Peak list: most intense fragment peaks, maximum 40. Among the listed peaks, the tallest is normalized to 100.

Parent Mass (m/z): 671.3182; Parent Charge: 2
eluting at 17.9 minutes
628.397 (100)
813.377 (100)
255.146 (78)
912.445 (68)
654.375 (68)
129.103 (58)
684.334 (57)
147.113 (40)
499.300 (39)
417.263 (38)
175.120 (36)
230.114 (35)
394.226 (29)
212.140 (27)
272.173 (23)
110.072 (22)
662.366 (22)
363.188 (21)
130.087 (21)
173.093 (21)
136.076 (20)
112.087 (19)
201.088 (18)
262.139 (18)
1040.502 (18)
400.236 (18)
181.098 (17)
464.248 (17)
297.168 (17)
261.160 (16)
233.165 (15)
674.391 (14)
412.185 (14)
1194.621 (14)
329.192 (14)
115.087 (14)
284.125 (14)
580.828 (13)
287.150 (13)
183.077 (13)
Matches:
* EATQVEGYSTTR, near certain, 99%
Modified residues: none
Elemental formula: C55H88N16O23
Precursor error: +0.8 ppm
Cleavages seen: 7 of 11
Stretches of unproven order: E1-A2, G7-Y8, S9-T11
Interpreted peaks:
mz,ion
112.087,imm. R-NH3
136.076,imm. Y
173.093,a2
175.120,y1
183.077,b2-H2O
201.088,b2
284.125,b3-H2O
412.185,b4-H2O
464.248,y4
684.334,y6
813.377,y7
912.445,y8
1040.502,y9

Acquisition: Protein cleavage by trypsin. Fragmentation type: HCD.